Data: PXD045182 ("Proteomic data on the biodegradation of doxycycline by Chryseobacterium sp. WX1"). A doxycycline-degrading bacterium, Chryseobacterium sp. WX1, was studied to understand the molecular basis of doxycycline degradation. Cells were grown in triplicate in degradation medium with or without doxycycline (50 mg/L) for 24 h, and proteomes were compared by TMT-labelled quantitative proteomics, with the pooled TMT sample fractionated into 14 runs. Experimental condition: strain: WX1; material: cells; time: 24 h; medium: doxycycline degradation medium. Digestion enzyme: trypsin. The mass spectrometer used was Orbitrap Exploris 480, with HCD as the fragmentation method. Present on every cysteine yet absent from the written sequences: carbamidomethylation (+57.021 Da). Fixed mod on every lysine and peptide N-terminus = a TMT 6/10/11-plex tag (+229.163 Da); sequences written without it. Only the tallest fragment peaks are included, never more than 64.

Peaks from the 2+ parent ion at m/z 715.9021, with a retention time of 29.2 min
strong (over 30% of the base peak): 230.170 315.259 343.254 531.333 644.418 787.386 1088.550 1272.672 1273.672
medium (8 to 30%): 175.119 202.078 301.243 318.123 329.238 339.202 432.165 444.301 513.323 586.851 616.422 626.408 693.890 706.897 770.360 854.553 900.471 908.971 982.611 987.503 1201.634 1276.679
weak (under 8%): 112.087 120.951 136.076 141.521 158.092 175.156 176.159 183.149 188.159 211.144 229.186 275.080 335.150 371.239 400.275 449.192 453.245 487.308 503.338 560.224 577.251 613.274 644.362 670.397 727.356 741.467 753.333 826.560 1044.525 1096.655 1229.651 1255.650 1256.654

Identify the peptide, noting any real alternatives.
ITSIPLQNCR
Confidence: 99%

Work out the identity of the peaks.
112.087 [imm(R-NH3)] | 158.092 [y(1)-NH3] | 175.119 [y(1)] | 183.149 [int. IP-CO] | 211.144 [int. IP] | 230.170 [tag ion] | 275.080 [int. NC] | 315.259 [a(1)] | 318.123 [y(2)-NH3] | 335.150 [y(2)] | 339.202 [int. PLQ] | 343.254 [b(1)] | 432.165 [y(3)-NH3] | 444.301 [b(2)] | 449.192 [y(3)] | 453.245 [int. PLQN] | 503.338 [a(3)] | 513.323 [b(3)-H2O] | 531.333 [b(3)] | 560.224 [y(4)-NH3] | 577.251 [y(4)] | 613.274 [int. PLQNC] | 616.422 [a(4)] | 626.408 [b(4)-H2O] | 644.418 [b(4)] | 706.897 [prec-H2O++] | 741.467 [b(5)] | 770.360 [y(6)-NH3] | 787.386 [y(6)] | 826.560 [a(6)] | 854.553 [b(6)] | 900.471 [y(7)] | 982.611 [b(7)] | 987.503 [y(8)] | 1088.550 [y(9)] | 1096.655 [b(8)]

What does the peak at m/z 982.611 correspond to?
m/z 982.611, ion b(7), the first 7 residues (ITSIPLQ), charge 1+.

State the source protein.
YncE family protein (EU348_12570, A0A411DNP5, Chryseobacterium indologenes), residues 120 to 129.

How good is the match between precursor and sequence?
By calculation the m/z is 715.9030, which means an error of -1.2 ppm.

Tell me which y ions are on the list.
y1, y2, y3, y4, y6, y7, y8 and y9.